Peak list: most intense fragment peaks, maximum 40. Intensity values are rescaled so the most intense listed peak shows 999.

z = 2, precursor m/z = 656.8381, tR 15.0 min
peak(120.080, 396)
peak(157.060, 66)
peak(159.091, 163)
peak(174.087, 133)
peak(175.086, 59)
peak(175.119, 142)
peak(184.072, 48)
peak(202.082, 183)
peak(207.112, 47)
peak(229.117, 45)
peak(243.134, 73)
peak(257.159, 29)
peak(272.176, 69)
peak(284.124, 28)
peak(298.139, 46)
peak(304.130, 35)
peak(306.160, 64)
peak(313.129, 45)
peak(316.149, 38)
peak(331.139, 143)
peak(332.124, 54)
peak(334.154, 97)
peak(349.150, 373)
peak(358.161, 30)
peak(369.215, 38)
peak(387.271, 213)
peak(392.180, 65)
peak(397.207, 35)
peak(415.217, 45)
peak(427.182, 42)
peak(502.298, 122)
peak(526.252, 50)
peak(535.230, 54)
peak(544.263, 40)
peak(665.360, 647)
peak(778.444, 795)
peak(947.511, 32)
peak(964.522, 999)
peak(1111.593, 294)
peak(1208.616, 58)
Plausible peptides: {"NSFWIYDIVR": 0.99}
Chemical formula: C63H89N15O16; Theoretical neutral mass: 1311.6612 Da; Explained intensity: 85%; Bonds covered: 7 of 9; Measured neutral mass: 1311.662 Da; Order taken from the database: N1-S2, I8-V9
Fragment matches:
- 175.119: y(1)
- 387.271: y(3)
- 502.298: y(4)
- 665.360: y(5)
- 778.444: y(6)
- 964.522: y(7)
- 1111.593: y(8)
- 202.082: b(2)
- 349.150: b(3)
- 535.230: b(4)
- 257.159: y(2)-NH3
- 184.072: b(2)-H2O
- 331.139: b(3)-H2O
- 332.124: b(3)-NH3
- 174.087: a(2)
- 229.117: int. DI
- 306.160: int. FW-CO
- 334.154: int. FW
- 392.180: int. IYD
- 120.080: immonium F
- 159.091: immonium W

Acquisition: Proteins were subjected to digestion with trypsin. For these measurements the instrument was Orbitrap Fusion Lumos.